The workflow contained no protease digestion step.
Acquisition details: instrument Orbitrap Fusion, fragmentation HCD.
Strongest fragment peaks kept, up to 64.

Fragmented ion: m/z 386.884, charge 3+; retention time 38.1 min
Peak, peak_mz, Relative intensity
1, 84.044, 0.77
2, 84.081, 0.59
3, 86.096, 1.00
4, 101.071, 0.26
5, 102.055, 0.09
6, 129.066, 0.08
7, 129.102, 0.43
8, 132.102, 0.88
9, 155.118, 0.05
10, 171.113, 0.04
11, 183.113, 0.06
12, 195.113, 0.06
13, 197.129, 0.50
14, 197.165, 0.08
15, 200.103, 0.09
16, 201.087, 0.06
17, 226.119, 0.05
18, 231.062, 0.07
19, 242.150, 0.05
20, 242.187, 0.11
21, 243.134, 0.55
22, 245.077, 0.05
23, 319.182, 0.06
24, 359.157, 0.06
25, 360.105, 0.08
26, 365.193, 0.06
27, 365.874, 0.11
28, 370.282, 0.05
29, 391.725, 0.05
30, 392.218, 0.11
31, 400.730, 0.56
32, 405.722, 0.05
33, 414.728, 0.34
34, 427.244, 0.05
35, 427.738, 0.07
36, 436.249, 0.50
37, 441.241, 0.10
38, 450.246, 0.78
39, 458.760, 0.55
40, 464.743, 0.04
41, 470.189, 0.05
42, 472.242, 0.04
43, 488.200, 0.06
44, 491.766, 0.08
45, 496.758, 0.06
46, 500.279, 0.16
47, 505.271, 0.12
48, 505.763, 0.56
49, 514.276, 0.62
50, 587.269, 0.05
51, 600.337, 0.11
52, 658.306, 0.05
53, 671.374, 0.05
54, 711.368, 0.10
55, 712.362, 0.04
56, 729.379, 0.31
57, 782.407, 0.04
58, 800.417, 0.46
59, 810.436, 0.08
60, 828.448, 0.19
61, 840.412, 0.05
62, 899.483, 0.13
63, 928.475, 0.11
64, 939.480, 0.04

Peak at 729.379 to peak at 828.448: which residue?
Peak-to-peak difference 99.069; matches valine (V), residue mass 99.068.

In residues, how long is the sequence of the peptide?
10 residues.

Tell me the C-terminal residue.
It is leucine or isoleucine (L/I).

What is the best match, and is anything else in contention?
KLKDDEVAQL
Match confidence: 0.99

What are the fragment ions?
132.102 = y(1), 242.187 = b(2), 370.282 = b(3), 600.337 = b(5), 729.379 = b(6), 365.193 = b(6)^2+, 828.448 = b(7), 414.728 = b(7)^2+, 899.483 = b(8), 450.246 = b(8)^2+, 514.276 = b(9)^2+, 242.150 = y(2)-H2O, 243.134 = y(2)-NH3, 711.368 = b(6)-H2O, 810.436 = b(7)-H2O, 405.722 = b(7)-H2O^2+, 441.241 = b(8)-H2O^2+, 505.271 = b(9)-H2O^2+, 505.763 = b(9)-NH3^2+, 171.113 = internal VA, 200.103 = internal AQ, 231.062 = internal DD, 245.077 = internal DE, 359.157 = internal KDD, 360.105 = internal DDE, 472.242 = internal LKDD, 488.200 = internal KDDE, 84.044 = E-H2O immonium, 84.081 = K-NH3 immonium, 86.096 = L/I immonium, 101.071 = Q immonium, 102.055 = E immonium

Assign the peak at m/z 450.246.
At m/z 450.246: b(8)^2+, corresponding to the first 8 residues (KLKDDEVA), charge 2+.